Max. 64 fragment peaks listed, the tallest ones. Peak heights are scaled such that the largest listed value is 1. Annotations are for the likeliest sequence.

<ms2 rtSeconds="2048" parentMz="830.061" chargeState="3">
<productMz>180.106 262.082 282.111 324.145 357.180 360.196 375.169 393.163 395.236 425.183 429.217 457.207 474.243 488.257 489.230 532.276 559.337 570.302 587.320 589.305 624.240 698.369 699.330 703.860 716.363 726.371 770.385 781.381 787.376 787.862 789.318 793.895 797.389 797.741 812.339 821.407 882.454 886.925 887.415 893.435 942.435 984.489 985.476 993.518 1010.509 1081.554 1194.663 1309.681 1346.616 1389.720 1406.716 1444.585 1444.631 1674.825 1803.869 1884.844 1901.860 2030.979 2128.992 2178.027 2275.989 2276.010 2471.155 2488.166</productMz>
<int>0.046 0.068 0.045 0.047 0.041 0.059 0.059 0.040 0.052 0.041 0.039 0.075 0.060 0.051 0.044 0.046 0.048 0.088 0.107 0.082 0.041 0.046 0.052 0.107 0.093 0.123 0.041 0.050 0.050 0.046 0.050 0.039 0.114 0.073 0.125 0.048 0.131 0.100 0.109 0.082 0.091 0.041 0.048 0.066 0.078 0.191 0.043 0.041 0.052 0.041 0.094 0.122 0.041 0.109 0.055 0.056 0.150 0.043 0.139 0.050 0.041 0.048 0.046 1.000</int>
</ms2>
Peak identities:
2488.166	parent
1081.554	y10
1901.860	y17
2128.992	y19
882.454	y8
726.371	y6
797.389	parent-H3PO4^3+
1674.825	y16-H3PO4
587.320	b5
703.860	y13^2+
886.925	y16^2+
1406.716	y13
716.363	b6
942.435	y17-H2O^2+
570.302	b5-NH3
589.305	y5
1010.509	y9
457.207	b4-NH3
474.243	b4
360.196	b3
375.169	internal LM[Oxidation]N
1884.844	y17-NH3
1803.869	y17-H3PO4
395.236	y3
699.330	b6-NH3
488.257	internal LM[Oxidation]NL
2178.027	y20-H3PO4
787.376	y14^2+
2276.010	y20
532.276	y10-H2O^2+
2030.979	y19-H3PO4
770.385	b7-NH3
357.180	internal NLE
984.489	b9-H3PO4
1309.681	y12
Leading candidate: VLM[Oxidation]NLEAQS[Phospho]PDIAQGVHGHFTK
Conf.: very high, 99%
Formula: C105H167N30O36PS
Theoretical neutral mass: 2487.1618 Da
Bond coverage: 14 of 21
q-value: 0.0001

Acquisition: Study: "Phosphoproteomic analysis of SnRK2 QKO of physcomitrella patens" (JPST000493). Experimental condition: organism: Physcomitrella patens. Peptides were produced with trypsin as the protease. Run on TripleTOF 5600.